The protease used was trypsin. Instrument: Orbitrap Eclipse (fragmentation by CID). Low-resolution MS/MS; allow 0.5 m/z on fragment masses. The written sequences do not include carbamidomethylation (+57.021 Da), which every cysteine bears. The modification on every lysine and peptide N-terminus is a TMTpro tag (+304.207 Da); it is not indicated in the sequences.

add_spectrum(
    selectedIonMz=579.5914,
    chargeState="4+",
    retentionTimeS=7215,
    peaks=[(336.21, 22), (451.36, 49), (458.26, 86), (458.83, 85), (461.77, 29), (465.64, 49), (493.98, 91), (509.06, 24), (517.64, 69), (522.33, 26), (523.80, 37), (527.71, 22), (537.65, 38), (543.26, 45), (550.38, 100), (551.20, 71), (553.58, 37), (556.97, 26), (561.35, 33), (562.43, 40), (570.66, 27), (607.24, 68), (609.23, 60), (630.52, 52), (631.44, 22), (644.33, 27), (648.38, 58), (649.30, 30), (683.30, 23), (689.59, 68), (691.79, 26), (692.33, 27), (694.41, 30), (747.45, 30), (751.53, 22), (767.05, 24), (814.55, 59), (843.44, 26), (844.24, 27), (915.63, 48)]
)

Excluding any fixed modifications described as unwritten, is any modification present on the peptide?
Nope.

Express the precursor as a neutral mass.
(m/z − 1.00728) × 4 = 2314.336 Da.

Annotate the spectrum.
458.26: y8++
509.06: y9++
561.35: y4
607.24: b9++
609.23: y11++
630.52: b3
631.44: b3 isotope
648.38: y5
649.30: y5 isotope
747.45: y6
843.44: y16++
915.63: y8

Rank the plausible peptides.
* LVIGQNGILSTPAVSCIIR, probability 99%

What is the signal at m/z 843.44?
The peak at m/z 843.44 belongs to y16++, i.e. the last 16 residues (GQNGILSTPAVSCIIR), charge 2+.

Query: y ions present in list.
y4, y5, y6, y8, y9, y11 and y16.